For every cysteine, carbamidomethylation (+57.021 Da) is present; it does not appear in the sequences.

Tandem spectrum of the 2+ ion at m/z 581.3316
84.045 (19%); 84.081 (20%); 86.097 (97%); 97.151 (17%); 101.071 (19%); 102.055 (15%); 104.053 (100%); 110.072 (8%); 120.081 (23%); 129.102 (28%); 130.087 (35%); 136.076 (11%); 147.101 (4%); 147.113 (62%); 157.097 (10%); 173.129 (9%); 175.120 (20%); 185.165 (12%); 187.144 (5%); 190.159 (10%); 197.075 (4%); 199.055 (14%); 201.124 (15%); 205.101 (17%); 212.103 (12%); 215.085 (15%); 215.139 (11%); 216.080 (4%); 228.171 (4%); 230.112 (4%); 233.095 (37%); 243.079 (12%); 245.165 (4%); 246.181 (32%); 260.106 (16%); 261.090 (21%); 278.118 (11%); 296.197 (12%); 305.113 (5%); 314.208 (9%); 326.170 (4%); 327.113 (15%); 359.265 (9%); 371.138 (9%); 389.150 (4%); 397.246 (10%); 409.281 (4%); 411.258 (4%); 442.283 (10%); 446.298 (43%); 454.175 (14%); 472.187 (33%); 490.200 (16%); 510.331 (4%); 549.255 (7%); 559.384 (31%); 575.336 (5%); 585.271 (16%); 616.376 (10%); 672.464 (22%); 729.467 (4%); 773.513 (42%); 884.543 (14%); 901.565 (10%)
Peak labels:
84.045	imm Q-NH3
84.081	imm K-NH3
86.097	imm L/I
101.071	imm Q
102.055	a1
104.053	imm M
129.102	y1-H2O
130.087	y1-NH3
147.113	y1
173.129	internal LS-CO
187.144	internal TL-CO
201.124	internal LS
212.103	internal QT-H2O
215.139	internal TL
228.171	y2-H2O
230.112	internal QT
233.095	a2
243.079	b2-H2O
246.181	y2
260.106	internal MQ
261.090	b2
296.197	internal LLS-H2O
314.208	internal LLS
359.265	y3
371.138	b3-H2O
389.150	b3
442.283	y8-H2O(2+)
446.298	y4
472.187	b4-H2O
490.200	b4
559.384	y5
585.271	b5-H2O
672.464	y6
773.513	y7
884.543	y8-NH3
901.565	y8
Leading candidate: [Formyl]-TMQTLLSLVK
ID confidence: probable
Formula: C51H92N12O16S; Calculated monoisotopic mass: 1160.6475 Da; Share of listed intensity explained: 76%; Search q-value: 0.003; Protein match: Hypoxanthine-guanine phosphoribosyltransferase (Hprt1, P00493); Location: 142-151; Protein's organism: Mus musculus; Precursor neutral mass: 1160.649 Da; Order taken from the database: T1-M2

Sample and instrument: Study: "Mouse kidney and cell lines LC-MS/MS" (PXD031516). Biological source: Mus musculus. Experimental condition: genotype: wild type. Peptides were generated by digestion with trypsin. The data were collected using HCD fragmentation.